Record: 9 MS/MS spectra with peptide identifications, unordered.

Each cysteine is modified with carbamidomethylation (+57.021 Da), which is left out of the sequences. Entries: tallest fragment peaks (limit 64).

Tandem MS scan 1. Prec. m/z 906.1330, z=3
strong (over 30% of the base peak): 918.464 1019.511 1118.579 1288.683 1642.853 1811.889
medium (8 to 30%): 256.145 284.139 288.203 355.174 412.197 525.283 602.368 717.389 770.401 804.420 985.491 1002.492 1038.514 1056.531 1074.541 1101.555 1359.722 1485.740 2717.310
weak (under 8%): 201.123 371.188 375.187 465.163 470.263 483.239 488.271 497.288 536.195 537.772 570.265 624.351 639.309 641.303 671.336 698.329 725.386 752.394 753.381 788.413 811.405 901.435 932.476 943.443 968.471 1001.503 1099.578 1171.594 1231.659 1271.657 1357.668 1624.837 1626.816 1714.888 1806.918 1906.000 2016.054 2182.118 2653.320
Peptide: ISSTVNSVGSAAPWAGIVTNSDSNILR
Estimated confidence: 0.99
Could also be: none close
Theoretical neutral mass: 2715.3828 Da | Intensity explained: 78%
Annotated peaks: y2 at 288.203 | y5 at 602.368 | y6 at 717.389 | y7 at 804.420 | y8 at 918.464 | y9 at 1019.511 | y10 at 1118.579 | y11 at 1231.659 | y12 at 1288.683 | y13 at 1359.722 | y15 at 1642.853 | b2 at 201.123 | b5 at 488.271 | b8 at 788.413 | b10 at 932.476 | b12 at 1074.541 | b13 at 1171.594 | b14 at 1357.668 | b16 at 1485.740 | y8-NH3 at 901.435 | y9-H2O at 1001.503 | y9-NH3 at 1002.492 | y10-NH3 at 1101.555 | y12-NH3 at 1271.657 | y15-H2O at 1624.837 | b4-H2O at 371.188 | b5-H2O at 470.263 | b7-H2O at 671.336 | b8-H2O at 770.401 | b11-H2O at 985.491 | b12-H2O at 1056.531 | internal-PW-CO at 256.145 | internal-PW at 284.139 | internal-APW at 355.174 | internal-SSTV at 375.187 | internal-PWAG at 412.197 | internal-PWAGI at 525.283 | internal-PWAGIV at 624.351

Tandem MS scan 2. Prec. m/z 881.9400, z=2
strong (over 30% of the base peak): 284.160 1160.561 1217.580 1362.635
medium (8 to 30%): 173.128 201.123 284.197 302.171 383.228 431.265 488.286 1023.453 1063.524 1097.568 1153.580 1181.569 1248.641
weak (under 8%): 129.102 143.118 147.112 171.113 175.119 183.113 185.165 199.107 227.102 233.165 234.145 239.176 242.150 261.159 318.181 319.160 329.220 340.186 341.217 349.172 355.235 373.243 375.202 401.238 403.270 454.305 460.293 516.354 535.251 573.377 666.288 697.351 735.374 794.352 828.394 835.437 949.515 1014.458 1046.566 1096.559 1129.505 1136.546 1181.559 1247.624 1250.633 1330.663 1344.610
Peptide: SLTVPELTQQMWDSK
Estimated confidence: 0.99
Could also be: none close
Theoretical neutral mass: 1761.8607 Da | Intensity explained: 48%
Annotated peaks: y1 at 147.112 | y2 at 234.145 | y3 at 349.172 | y4 at 535.251 | y5 at 666.288 | y6 at 794.352 | y8 at 1023.453 | y9 at 1136.546 | y11 at 1362.635 | b2 at 201.123 | b3 at 302.171 | b4 at 401.238 | y1-H2O at 129.102 | y11-H2O at 1344.610 | b2-H2O at 183.113 | b3-H2O at 284.160 | b4-H2O at 383.228 | a2 at 173.128 | a4 at 373.243 | internal-PE-CO at 199.107 | internal-PE at 227.102 | internal-PEL at 340.186 | internal-PELTQQ at 697.351

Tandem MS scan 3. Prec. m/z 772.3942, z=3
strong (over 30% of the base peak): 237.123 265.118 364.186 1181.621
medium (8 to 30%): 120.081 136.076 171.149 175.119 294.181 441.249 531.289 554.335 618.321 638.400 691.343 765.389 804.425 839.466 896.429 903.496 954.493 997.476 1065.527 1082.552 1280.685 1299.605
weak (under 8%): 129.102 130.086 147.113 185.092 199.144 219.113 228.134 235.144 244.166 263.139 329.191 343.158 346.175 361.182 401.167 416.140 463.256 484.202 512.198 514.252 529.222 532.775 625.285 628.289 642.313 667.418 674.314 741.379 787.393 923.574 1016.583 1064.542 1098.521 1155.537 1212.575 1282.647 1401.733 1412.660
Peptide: KDLYGNIVLSGGTTMFSGIADR
Estimated confidence: 0.99
Could also be: none close
Theoretical neutral mass: 2314.1627 Da | Intensity explained: 25%
Annotated peaks: y1 at 175.119 | y3 at 361.182 | y5 at 531.289 | y6 at 618.321 | y7 at 765.389 | y8 at 896.429 | y9 at 997.476 | y10 at 1098.521 | y11 at 1155.537 | y12 at 1212.575 | y13 at 1299.605 | b6 at 691.343 | b6^2 at 346.175 | b7 at 804.425 | b8 at 903.496 | b9 at 1016.583 | b6-NH3 at 674.314 | b7-NH3 at 787.393 | b14-H2O at 1401.733 | immonium F at 120.081 | immonium Y at 136.076

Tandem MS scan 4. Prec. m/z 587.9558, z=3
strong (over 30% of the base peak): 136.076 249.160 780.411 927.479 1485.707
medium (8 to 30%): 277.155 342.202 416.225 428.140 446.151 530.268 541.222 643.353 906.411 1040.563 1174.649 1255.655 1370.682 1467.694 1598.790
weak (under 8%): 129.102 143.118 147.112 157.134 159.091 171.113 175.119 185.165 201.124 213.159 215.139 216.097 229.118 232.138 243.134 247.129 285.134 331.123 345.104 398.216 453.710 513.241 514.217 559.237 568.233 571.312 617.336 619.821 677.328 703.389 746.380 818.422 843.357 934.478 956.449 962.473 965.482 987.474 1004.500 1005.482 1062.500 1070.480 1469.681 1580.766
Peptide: YLDDNTIFHLNPSGR
Estimated confidence: 0.99
Could also be: none close
Theoretical neutral mass: 1760.8482 Da | Intensity explained: 77%
Annotated peaks: y1 at 175.119 | y2 at 232.138 | y4 at 416.225 | y5 at 530.268 | y6 at 643.353 | y7 at 780.411 | y8 at 927.479 | y9 at 1040.563 | y10^2 at 571.312 | y11 at 1255.655 | y12 at 1370.682 | y13 at 1485.707 | y14 at 1598.790 | b2 at 277.155 | y4-H2O at 398.216 | y5-NH3 at 513.241 | y11-NH3^2 at 619.821 | y12-NH3^2 at 677.328 | y13-H2O at 1467.694 | a2 at 249.160 | internal-LD-CO at 201.124 | internal-TI at 215.139 | internal-NT at 216.097 | internal-LD at 229.118 | internal-FH at 285.134 | internal-DNT at 331.123 | internal-DDN at 345.104 | internal-DDNT at 446.151 | immonium Y at 136.076

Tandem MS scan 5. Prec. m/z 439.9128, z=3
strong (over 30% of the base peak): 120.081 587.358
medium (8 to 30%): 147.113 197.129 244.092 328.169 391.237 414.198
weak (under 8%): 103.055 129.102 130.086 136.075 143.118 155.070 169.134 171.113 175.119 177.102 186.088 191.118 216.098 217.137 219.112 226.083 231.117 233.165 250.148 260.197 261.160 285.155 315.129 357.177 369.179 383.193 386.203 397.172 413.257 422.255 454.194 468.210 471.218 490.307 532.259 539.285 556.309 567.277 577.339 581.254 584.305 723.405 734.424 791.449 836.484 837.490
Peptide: VANEIGFPVMIK
Estimated confidence: 0.99
Could also be: none close
Theoretical neutral mass: 1316.7162 Da | Intensity explained: 82%
Annotated peaks: y1 at 147.113 | y2 at 260.197 | y3 at 391.237 | y4 at 490.307 | y5 at 587.358 | y6 at 734.424 | y7 at 791.449 | b2 at 171.113 | b3 at 285.155 | b4 at 414.198 | b6 at 584.305 | y1-H2O at 129.102 | y1-NH3 at 130.086 | b4-NH3 at 397.172 | b6-NH3 at 567.277 | a2 at 143.118 | a4 at 386.203 | a6 at 556.309 | internal-PV-CO at 169.134 | internal-AN at 186.088 | internal-PV at 197.129 | internal-NE-CO at 216.098 | internal-NE-H2O at 226.083 | internal-VM at 231.117 | internal-NE at 244.092 | internal-ANE at 315.129 | internal-PVM at 328.169 | internal-NEI at 357.177 | immonium F at 120.081

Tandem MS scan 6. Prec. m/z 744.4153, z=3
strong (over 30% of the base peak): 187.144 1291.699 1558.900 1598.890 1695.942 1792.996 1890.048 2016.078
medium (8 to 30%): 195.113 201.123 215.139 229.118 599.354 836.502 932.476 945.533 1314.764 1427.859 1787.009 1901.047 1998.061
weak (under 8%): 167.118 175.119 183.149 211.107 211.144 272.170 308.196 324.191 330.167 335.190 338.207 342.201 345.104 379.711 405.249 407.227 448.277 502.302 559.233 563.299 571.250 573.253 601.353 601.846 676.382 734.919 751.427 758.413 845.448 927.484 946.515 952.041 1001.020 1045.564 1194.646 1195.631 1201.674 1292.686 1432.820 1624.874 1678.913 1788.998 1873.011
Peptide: EVLPPPPPLPPGINHLDLSTK
Estimated confidence: 0.90
Could also be: none close
Theoretical neutral mass: 2230.2362 Da | Intensity explained: 57%
Annotated peaks: y3 at 335.190 | y4 at 448.277 | y5 at 563.299 | y6 at 676.382 | y7^2 at 407.227 | y8 at 927.484 | y11 at 1194.646 | y12 at 1291.699 | y14^2 at 751.427 | y15 at 1598.890 | y16 at 1695.942 | y17 at 1792.996 | y18 at 1890.048 | y18^2 at 945.533 | b2 at 229.118 | b3 at 342.201 | y16-NH3 at 1678.913 | y18-NH3 at 1873.011 | b2-H2O at 211.107 | b3-H2O at 324.191 | a2 at 201.123 | internal-PP-CO at 167.118 | internal-LP-CO at 183.149 | internal-PP at 195.113 | internal-LP at 211.144 | internal-LPP at 308.196 | internal-LPPP at 405.249 | internal-PPPPL at 502.302 | internal-PPPPPL at 599.354

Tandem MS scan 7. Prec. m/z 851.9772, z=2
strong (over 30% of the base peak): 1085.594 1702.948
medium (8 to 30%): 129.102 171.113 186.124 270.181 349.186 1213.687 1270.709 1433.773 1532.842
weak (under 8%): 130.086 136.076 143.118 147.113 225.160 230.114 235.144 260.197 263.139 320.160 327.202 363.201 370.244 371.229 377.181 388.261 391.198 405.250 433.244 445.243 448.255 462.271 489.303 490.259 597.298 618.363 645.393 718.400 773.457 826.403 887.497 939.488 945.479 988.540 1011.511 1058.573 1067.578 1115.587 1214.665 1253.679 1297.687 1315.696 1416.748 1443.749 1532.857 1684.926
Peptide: GIVYGKPTNQGVTQLK
Estimated confidence: 0.99
Could also be: none close
Theoretical neutral mass: 1701.9414 Da | Intensity explained: 90%
Annotated peaks: y1 at 147.113 | y2 at 260.197 | y4 at 489.303 | y6 at 645.393 | y7 at 773.457 | y8 at 887.497 | y9 at 988.540 | y10 at 1085.594 | y11 at 1213.687 | y12 at 1270.709 | y13 at 1433.773 | y14 at 1532.842 | b2 at 171.113 | b3 at 270.181 | b4 at 433.244 | b6 at 618.363 | b11 at 1115.587 | b13 at 1315.696 | b14 at 1443.749 | y1-H2O at 129.102 | y1-NH3 at 130.086 | y3-H2O at 370.244 | y3-NH3 at 371.229 | y10-H2O at 1067.578 | y12-NH3 at 1253.679 | y13-NH3 at 1416.748 | b13-H2O at 1297.687 | a2 at 143.118 | a4 at 405.250 | precursor at 1702.948 | internal-GK at 186.124 | internal-TQ at 230.114 | internal-VY-CO at 235.144 | internal-VY at 263.139 | internal-VYG at 320.160 | internal-KPT at 327.202 | internal-YGK at 349.186 | internal-VYGK at 448.255 | internal-PTNQGV at 597.298 | immonium Y at 136.076

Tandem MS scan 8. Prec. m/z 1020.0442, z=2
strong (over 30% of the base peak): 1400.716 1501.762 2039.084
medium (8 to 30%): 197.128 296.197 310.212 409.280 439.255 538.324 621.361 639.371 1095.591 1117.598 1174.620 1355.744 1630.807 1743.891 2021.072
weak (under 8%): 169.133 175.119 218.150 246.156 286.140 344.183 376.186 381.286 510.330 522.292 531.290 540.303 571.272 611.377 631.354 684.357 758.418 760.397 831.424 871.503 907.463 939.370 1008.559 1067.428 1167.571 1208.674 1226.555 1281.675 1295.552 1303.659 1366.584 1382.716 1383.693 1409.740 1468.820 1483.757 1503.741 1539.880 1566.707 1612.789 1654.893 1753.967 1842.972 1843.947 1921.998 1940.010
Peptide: VPVLETPEGPIFESNAIAR
Estimated confidence: 0.90
Could also be: none close
Theoretical neutral mass: 2038.0735 Da | Intensity explained: 78%
Annotated peaks: y1 at 175.119 | y2 at 246.156 | y6 at 631.354 | y7 at 760.397 | y8 at 907.463 | y10 at 1117.598 | y11 at 1174.620 | y12 at 1303.659 | y13 at 1400.716 | y14 at 1501.762 | y15 at 1630.807 | y16 at 1743.891 | y17 at 1842.972 | y18 at 1940.010 | b2 at 197.128 | b3 at 296.197 | b4 at 409.280 | b5 at 538.324 | b6 at 639.371 | y13-H2O at 1382.716 | y13-NH3 at 1383.693 | y14-H2O at 1483.757 | y15-H2O at 1612.789 | y18-H2O at 1921.998 | b6-H2O at 621.361 | a2 at 169.133 | a4 at 381.286 | a5 at 510.330 | a6 at 611.377 | precursor at 2039.084 | internal-PVL at 310.212 | internal-LET at 344.183 | internal-PVLE at 439.255 | internal-PVLET at 540.303

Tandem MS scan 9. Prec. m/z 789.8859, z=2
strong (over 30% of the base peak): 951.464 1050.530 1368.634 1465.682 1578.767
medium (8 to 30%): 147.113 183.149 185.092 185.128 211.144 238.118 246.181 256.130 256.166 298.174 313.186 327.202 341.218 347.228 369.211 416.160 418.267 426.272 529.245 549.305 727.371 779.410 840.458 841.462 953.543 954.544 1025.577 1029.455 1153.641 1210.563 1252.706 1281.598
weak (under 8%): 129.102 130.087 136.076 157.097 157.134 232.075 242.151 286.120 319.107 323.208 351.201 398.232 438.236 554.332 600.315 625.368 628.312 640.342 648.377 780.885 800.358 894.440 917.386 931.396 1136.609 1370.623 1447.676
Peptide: LPSACVGDMVMATVK
Estimated confidence: 0.99
Could also be: none close
Theoretical neutral mass: 1577.7616 Da | Intensity explained: 70%
Annotated peaks: y1 at 147.113 | y2 at 246.181 | y3 at 347.228 | y4 at 418.267 | y5 at 549.305 | y6 at 648.377 | y7 at 779.410 | y8 at 894.440 | y9 at 951.464 | y10 at 1050.530 | y11 at 1210.563 | y12 at 1281.598 | y13 at 1368.634 | y14 at 1465.682 | b2 at 211.144 | b3 at 298.174 | b4 at 369.211 | b5 at 529.245 | b6 at 628.312 | b8 at 800.358 | b9 at 931.396 | y1-H2O at 129.102 | y1-NH3 at 130.087 | y14-H2O at 1447.676 | b4-H2O at 351.201 | a2 at 183.149 | a4 at 341.218 | a6 at 600.315 | precursor-H2O^2 at 780.885 | precursor at 1578.767 | internal-VG at 157.097 | internal-PS at 185.092 | internal-AC at 232.075 | internal-PSA-H2O at 238.118 | internal-PSA at 256.130 | internal-SAC at 319.107 | internal-PSAC at 416.160

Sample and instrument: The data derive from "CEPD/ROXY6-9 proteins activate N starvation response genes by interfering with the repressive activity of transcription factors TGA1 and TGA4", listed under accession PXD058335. Biological source: Arabidopsis thaliana. Digested with trypsin. Spectra from Q Exactive HF. The software merged each recognised isotope cluster into one peak at charge 1.